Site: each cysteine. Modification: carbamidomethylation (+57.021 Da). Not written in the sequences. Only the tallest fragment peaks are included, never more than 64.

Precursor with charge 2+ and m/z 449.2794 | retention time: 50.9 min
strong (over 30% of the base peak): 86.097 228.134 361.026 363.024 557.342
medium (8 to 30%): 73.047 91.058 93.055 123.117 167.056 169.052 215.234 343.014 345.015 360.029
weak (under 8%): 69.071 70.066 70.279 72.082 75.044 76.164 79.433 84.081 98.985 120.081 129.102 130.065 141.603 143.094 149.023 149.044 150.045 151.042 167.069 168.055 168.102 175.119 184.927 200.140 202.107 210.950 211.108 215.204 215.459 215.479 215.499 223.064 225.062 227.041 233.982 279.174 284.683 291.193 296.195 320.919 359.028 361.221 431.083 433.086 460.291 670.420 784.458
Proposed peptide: INIPVVSR, probability 99%
Mods: none; Monoisotopic mass: 896.5444 Da; Matched intensity: 26%; Backbone bonds with an ion: 6 of 7; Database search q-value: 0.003; Organism: Saccharomyces cerevisiae
Assignments:
* 70.066 = Imm-P
* 72.082 = Imm-V
* 86.097 = Imm-L/I
* 175.119 = y1
* 200.140 = a2
* 211.108 = b2-NH3
* 228.134 = b2
* 279.174 = y5²⁺
* 296.195 = int PVV
* 361.221 = y3
* 460.291 = y4
* 557.342 = y5
* 670.420 = y6
* 784.458 = y7

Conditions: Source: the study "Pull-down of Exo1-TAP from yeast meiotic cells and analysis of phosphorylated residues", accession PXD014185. Sampled organism(s): Saccharomyces cerevisiae. Experimental condition: strain: VBD2070; material: meiotic cells; genotype: ndt80 deletion, Exo1-TAP, inducible CDC5; treatment: CDC5 induction; time: 8 h 15 min in meiosis (1 h 15 min after CDC5 induction); medium: sporulation medium; extract: Exo1-TAP pull-down, excised gel band. Digest: trypsin. Instrument and fragmentation method: Q Exactive HF-X, HCD.